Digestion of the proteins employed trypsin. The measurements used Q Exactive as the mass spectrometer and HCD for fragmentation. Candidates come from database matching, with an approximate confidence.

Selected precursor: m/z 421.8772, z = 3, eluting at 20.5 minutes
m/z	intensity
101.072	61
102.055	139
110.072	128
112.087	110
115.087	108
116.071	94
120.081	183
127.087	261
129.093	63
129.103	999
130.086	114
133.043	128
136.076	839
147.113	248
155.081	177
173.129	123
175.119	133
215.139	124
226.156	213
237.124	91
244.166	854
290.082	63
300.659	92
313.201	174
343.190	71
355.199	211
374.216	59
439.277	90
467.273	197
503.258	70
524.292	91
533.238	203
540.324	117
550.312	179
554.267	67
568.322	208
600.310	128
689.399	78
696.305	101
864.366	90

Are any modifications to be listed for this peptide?
Yes (carbamidomethylation on C8).

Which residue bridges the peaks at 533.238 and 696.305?
For a gap of 163.067, the match is tyrosine (Y), with residue mass 163.063.

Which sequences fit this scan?
GVRPGTYC[Carbamidomethyl]EPK - confident

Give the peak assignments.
{"102.055": "immonium E", "112.087": "immonium R-NH3", "127.087": "PG-CO internal", "129.103": "a2", "130.086": "y1-NH3", "133.043": "immonium C(cam)", "136.076": "immonium Y", "147.113": "y1", "155.081": "PG internal", "226.156": "y2-H2O", "244.166": "y2", "290.082": "C[Carbamidomethyl]E internal", "313.201": "b3", "355.199": "y3-H2O", "439.277": "a5", "467.273": "b5", "533.238": "y4", "540.324": "a6", "550.312": "b6-H2O", "554.267": "y9^2", "568.322": "b6", "696.305": "y5"}

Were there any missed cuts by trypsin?
No, none.

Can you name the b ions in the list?
b3, b5 and b6.